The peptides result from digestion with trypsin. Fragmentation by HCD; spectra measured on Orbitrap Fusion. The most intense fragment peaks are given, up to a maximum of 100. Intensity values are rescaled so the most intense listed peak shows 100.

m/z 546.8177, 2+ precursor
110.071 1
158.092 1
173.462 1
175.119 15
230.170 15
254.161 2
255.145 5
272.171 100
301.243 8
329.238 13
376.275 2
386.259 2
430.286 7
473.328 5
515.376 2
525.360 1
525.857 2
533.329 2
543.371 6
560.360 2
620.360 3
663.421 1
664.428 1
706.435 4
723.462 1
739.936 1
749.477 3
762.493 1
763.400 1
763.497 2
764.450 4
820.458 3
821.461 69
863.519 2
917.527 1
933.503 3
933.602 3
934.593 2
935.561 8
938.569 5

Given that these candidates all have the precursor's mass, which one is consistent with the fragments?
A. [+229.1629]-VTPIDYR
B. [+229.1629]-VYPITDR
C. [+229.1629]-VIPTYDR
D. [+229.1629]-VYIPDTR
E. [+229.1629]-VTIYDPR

Best fit: E

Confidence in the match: 0.98
Annotation: 272.171 y2 | 821.461 b5 | 230.170 tag ion | 175.119 y1 | 329.238 b1 | 301.243 a1 | 430.286 b2 | 543.371 b3 | 255.145 y2-NH3 | 706.435 b4 | 254.161 y2-H2O | 515.376 a3 | 158.092 y1-NH3 | 525.360 b3-H2O